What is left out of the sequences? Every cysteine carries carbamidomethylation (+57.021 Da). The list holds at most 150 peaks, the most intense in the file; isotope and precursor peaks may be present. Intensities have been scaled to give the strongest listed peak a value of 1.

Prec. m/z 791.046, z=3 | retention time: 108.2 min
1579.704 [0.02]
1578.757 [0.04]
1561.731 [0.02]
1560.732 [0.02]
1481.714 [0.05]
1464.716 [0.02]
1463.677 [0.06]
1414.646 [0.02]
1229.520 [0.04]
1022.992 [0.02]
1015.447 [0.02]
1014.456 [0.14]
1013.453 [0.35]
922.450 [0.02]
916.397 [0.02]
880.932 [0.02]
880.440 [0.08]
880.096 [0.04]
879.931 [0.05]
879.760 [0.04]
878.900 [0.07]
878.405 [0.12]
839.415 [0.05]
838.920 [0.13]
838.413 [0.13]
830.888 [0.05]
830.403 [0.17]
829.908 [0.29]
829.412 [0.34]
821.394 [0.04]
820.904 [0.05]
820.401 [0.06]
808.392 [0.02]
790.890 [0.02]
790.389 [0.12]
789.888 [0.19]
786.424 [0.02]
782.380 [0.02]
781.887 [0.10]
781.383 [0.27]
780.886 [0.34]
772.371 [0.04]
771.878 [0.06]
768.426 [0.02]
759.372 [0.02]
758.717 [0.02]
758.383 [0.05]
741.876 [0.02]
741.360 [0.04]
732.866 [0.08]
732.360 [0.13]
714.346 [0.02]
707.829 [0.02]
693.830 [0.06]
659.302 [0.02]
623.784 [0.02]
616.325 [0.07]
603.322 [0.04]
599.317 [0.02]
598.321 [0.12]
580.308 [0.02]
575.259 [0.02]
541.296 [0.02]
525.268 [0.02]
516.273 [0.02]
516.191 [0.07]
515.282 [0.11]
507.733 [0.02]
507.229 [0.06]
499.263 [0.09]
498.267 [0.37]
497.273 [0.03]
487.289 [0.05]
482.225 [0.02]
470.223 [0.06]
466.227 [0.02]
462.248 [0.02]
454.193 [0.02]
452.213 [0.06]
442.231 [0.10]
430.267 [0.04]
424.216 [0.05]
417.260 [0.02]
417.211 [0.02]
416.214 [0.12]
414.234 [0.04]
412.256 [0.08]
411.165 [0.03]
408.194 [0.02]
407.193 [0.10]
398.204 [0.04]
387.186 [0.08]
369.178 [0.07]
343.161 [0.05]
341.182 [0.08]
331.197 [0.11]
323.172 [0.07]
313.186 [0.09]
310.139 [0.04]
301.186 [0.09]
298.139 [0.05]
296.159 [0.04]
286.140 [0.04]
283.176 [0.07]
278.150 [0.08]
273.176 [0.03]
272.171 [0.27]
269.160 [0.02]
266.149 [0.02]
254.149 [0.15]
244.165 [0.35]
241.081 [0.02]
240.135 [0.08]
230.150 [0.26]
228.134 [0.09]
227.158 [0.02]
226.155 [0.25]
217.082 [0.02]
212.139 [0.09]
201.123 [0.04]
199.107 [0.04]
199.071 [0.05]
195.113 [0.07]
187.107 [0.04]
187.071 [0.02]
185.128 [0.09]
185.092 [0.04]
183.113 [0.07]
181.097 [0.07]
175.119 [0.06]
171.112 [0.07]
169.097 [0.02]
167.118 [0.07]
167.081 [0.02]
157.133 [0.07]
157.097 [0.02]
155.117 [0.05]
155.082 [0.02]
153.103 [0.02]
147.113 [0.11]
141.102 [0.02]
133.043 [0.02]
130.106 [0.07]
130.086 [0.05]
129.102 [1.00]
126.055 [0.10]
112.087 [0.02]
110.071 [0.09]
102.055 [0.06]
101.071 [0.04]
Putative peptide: TKADVTPPPDGS[Phospho]TTHNLEVSPK [0.35] / TKADVTPPPDGSTT[Phospho]HNLEVSPK [0.30] / TKADVTPPPDGST[Phospho]THNLEVSPK [0.30]
Positional isomers that this scan does not fully resolve.
From protein: Zinc finger protein 217 (ZNF217, O75362); Location: 643-664
Ions assigned (first sequence):
147.113,y(1)
244.165,y(2)
331.197,y(3)
430.267,y(4)
462.248,y(8)²⁺
878.405,y(16)²⁺
230.150,b(2)
301.186,b(3)
416.214,b(4)
515.282,b(5)
616.325,b(6)
129.102,y(1)-H2O
130.086,y(1)-NH3
226.155,y(2)-H2O
313.186,y(3)-H2O
157.097,y(3)-H2O²⁺
412.256,y(4)-H2O
541.296,y(5)-H2O
768.426,y(7)-H2O
732.360,y(14)-H3PO4²⁺
780.886,y(15)-H3PO4²⁺
829.412,y(16)-H3PO4²⁺
879.931,y(17)-H3PO4²⁺
212.139,b(2)-H2O
283.176,b(3)-H2O
398.204,b(4)-H2O
497.273,b(5)-H2O
598.321,b(6)-H2O
1229.520,b(12)-NH3
922.450,b(18)-H3PO4²⁺
487.289,a(5)
758.383,precursor-H3PO4³⁺
278.150,TPP-H2O internal
286.140,ADV internal
296.159,TPP internal
310.139,PPD internal
387.186,ADVT internal
407.193,PPPD internal
414.234,KADV internal
102.055,E immonium
110.071,H immonium
130.106,y(1)-H2O M+1
227.158,y(2)-H2O M+1
408.194,PPPD internal M+1
732.866,y(14)-H3PO4²⁺ M+1
758.717,precursor-H3PO4³⁺ M+1
781.383,y(15)-H3PO4²⁺ M+1
781.887,y(15)-H3PO4²⁺ M+2
829.908,y(16)-H3PO4²⁺ M+1
830.403,y(16)-H3PO4²⁺ M+2
878.900,y(16)²⁺ M+1
880.440,y(17)-H3PO4²⁺ M+1

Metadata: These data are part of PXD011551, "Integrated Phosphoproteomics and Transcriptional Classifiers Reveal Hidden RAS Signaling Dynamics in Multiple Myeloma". organism=Homo sapiens. Sample details: health: multiple myeloma; strain: AMO-1; extract: phosphopeptide enrichment (Fe3+-IMAC). Protease used: trypsin. Acquired on Q Exactive Plus with HCD.